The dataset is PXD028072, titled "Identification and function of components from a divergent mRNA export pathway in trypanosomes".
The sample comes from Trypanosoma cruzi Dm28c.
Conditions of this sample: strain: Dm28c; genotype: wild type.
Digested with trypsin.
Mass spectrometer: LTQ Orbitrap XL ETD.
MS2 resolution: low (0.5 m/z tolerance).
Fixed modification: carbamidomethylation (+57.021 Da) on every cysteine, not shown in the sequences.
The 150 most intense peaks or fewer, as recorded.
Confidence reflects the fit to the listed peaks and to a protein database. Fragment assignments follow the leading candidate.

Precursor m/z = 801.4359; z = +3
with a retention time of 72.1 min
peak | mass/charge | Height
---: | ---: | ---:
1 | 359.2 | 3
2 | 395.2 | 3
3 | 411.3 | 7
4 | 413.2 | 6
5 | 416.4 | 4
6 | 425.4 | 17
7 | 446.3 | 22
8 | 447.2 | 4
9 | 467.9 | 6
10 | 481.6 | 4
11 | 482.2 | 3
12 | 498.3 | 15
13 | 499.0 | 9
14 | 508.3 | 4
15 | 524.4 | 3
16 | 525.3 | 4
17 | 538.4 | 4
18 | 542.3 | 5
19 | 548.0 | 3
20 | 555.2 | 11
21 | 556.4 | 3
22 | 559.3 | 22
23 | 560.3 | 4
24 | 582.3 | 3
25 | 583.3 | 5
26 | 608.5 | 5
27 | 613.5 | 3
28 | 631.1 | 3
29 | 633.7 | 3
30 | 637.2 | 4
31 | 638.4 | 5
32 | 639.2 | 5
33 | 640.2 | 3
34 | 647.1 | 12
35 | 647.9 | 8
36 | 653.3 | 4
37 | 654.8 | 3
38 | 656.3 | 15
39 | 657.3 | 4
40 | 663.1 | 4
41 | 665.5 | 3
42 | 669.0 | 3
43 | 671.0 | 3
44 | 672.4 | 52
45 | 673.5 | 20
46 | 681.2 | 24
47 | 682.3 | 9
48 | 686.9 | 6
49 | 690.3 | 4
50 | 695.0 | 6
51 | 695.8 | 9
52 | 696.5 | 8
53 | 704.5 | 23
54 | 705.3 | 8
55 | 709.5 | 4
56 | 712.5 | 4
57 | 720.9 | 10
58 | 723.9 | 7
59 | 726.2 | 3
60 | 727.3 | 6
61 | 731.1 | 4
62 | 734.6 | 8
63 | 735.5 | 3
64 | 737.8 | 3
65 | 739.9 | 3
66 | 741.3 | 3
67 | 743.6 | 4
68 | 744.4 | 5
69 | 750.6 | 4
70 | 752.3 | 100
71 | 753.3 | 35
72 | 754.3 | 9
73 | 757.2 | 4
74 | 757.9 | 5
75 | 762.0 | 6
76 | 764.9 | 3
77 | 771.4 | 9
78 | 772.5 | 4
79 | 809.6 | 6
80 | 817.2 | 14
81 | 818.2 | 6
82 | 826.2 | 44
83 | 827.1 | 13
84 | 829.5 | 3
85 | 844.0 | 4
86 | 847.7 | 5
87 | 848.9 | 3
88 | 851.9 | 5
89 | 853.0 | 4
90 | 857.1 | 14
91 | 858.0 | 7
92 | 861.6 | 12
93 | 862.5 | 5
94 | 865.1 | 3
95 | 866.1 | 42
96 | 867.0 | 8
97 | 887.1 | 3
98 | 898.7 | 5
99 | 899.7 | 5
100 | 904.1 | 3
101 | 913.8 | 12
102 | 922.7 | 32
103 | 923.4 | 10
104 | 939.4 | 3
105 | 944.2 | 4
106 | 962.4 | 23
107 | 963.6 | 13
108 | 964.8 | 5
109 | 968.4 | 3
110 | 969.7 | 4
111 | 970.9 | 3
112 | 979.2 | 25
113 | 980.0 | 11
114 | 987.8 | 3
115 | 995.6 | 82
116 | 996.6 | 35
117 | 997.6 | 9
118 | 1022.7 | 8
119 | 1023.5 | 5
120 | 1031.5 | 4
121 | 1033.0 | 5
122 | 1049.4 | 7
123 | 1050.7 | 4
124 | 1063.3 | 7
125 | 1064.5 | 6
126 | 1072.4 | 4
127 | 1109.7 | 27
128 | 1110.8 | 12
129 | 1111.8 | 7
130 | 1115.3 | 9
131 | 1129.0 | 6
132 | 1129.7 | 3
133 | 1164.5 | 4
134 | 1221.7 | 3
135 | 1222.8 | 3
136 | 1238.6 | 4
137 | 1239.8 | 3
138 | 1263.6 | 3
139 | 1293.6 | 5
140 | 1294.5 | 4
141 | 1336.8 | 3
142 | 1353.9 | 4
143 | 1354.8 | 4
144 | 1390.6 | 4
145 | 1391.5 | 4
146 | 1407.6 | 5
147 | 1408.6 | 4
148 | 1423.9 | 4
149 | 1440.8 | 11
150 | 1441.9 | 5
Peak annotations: 359.2 -> y3, 425.4 -> b10^2, 446.3 -> y4, 447.2 -> y4 13C, 498.3 -> y9^2, 555.2 -> y10^2, 559.3 -> y5, 560.3 -> y5 13C, 647.1 -> b14^2, 672.4 -> y6, 673.5 -> y6 13C, 681.2 -> b8, 682.3 -> b8 13C, 695.8 -> b15-NH3^2 or b15-H2O^2, 704.5 -> b15^2, 720.9 -> y13^2, 752.3 -> b9, 753.3 -> b9 13C, 826.2 -> y15^2, 857.1 -> b18-H2O^2, 861.6 -> y16^2, 866.1 -> b18^2, 922.7 -> b19^2, 962.4 -> b11, 963.6 -> b11 13C, 979.2 -> b20^2, 995.6 -> y9, 1049.4 -> b12, 1109.7 -> y10, 1110.8 -> y10 13C, 1164.5 -> b13, 1238.6 -> y11, 1239.8 -> y11 13C, 1293.6 -> b14, 1294.5 -> b14 13C, 1407.6 -> b15, 1408.6 -> b15 13C, 1440.8 -> y13, 1441.9 -> y13 13C
First choice: DTHGGGGVAPISDENPLIIISVLK
Confidence in the match: 0.99
Mods: none; Formula: C106H176N28O35; Calculated mass: 2401.2853 Da; Error: +0.2 ppm; Matched intensity: 57%; Backbone bonds with an ion: 12 of 23; Protein match: Hypoxanthine-guanine phosphoribosyltransferase (TCDM_05590, V5DEL0); Organism: Trypanosoma cruzi; Stretches of unproven order: D1-V8, P16-I18, V22-K24